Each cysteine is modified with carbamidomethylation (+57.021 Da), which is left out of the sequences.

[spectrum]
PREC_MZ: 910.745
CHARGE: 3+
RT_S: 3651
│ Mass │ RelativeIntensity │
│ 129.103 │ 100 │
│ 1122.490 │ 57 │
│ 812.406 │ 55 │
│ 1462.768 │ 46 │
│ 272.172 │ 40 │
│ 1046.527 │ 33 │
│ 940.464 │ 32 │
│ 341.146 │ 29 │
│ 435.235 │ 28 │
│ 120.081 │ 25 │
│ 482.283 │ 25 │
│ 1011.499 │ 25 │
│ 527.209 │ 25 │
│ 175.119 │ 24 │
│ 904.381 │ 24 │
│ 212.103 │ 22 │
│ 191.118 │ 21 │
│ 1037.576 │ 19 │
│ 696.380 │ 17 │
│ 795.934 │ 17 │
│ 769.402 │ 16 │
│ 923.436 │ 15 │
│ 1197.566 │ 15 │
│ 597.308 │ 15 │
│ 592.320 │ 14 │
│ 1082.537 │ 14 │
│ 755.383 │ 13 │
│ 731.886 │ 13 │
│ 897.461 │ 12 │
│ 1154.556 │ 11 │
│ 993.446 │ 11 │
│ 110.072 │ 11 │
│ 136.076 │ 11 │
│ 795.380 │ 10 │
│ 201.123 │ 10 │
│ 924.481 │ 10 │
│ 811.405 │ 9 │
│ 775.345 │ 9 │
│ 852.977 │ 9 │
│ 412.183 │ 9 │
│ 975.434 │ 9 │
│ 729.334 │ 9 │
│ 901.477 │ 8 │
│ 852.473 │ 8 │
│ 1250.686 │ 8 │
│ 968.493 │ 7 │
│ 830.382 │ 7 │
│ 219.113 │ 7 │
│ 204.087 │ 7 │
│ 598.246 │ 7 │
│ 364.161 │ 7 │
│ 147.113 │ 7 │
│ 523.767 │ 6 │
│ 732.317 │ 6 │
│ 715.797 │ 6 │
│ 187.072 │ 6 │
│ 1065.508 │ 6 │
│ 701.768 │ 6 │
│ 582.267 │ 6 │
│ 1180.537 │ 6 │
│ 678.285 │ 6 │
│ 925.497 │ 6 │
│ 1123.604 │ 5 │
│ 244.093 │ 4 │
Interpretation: AFPEHFTYEPNEADAAQGYR[+0.9840]YPR (0.99)
Mods: citrullination on R20; Chemical formula: C124H168N32O39; Monoisotopic mass: 2729.2146 Da; Stretches of unproven order: A1-F2, P3-H5, P10-A13
Fragment matches: imm H 110.072; imm F 120.081; imm Y 136.076; y1 175.119; internal-AD 187.072; a2 191.118; internal-PN 212.103; b2 219.113; internal-NE 244.093; y2 272.172; internal-EPN 341.146; internal-PEH 364.161; internal-PNEA 412.183; y3 435.235; internal-PNEAD 527.209; b5 582.267; y4 592.320; internal-PNEADA 598.246; b6 729.334; y5 755.383; internal-PEHFTY 775.345; y6-17 795.380; y6 812.406; b7 830.382; y7-17 923.436; y7 940.464; b8-18 975.434; b8 993.446; y8 1011.499; y9-17 1065.508; y9 1082.537; b9 1122.490; y10-17 1180.537; y10 1197.566

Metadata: Material from Homo sapiens was analysed. The sample: material: kidney tissue; method: LC-MS/MS, Q Exactive HF. The proteins had been digested by trypsin. Fragmentation type: HCD.